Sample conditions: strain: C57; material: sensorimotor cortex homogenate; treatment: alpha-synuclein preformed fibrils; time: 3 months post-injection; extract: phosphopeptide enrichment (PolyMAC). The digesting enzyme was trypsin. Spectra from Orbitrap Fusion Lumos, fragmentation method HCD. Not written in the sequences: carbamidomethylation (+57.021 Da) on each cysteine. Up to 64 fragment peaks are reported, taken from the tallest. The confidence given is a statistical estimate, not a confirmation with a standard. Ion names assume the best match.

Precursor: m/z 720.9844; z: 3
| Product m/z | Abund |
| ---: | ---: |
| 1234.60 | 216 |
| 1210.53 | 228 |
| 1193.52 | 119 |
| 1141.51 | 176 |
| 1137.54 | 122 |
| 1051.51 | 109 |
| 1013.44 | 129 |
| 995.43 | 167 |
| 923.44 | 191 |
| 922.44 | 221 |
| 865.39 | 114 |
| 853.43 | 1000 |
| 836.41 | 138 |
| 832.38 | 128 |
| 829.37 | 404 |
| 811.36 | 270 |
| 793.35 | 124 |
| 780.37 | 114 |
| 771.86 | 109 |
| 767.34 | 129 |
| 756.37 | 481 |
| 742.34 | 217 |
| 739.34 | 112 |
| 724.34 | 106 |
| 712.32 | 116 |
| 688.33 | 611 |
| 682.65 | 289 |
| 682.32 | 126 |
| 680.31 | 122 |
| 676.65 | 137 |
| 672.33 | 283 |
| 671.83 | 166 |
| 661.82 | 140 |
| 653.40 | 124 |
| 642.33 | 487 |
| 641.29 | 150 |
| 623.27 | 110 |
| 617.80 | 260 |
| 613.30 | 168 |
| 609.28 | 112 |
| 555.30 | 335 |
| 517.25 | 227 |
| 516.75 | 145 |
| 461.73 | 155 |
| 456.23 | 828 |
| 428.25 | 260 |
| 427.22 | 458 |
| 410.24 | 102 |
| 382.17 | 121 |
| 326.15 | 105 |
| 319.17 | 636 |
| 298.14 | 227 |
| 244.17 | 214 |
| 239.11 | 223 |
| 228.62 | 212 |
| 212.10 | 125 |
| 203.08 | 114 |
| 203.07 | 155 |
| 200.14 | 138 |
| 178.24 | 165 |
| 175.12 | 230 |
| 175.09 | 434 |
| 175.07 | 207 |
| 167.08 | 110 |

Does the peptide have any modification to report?
Affirmative: phosphorylation on S12.

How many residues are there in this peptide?
The peptide has 20 residues.

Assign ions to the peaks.
y8 at 853.43; y4 at 456.23; y3 at 319.17; p-H3PO4^3 at 688.33; y6 at 642.33; y7 at 756.37; y8^2 at 427.22; b8 at 829.37; y5 at 555.30; b8-H2O at 811.36; y12-H3PO4^2 at 617.80; y1 at 175.12; b12-H3PO4 at 1210.53; b3-H2O at 298.14; internal TH at 239.11; y9-H3PO4 at 922.44; b7 at 742.34; y12-H3PO4 at 1234.60; y4^2 at 228.62; a2 at 175.07; b11 at 1141.51; a6 at 613.30; b10-H2O at 995.43; b2 at 203.07; y9-H3PO4^2 at 461.73; b6 at 641.29; y8-NH3 at 836.41; internal PN at 212.10; y11-H3PO4 at 1137.54; y15-H3PO4^2 at 780.37; y7-NH3 at 739.34; b6-H2O at 623.27; internal STH at 326.15

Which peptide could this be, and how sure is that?
DSLSTHTSPSQS[Phospho]PNSVHGSR (prob. 0.98)

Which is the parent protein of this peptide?
Rabenosyn-5 (Rbsn, Q80Y56), residues 207 to 226.

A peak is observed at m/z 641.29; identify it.
That peak, m/z 641.29, is b6: the first 6 residues (DSLSTH), charge 1+.

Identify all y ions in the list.
y1, y3, y4, y5, y6, y7 and y8.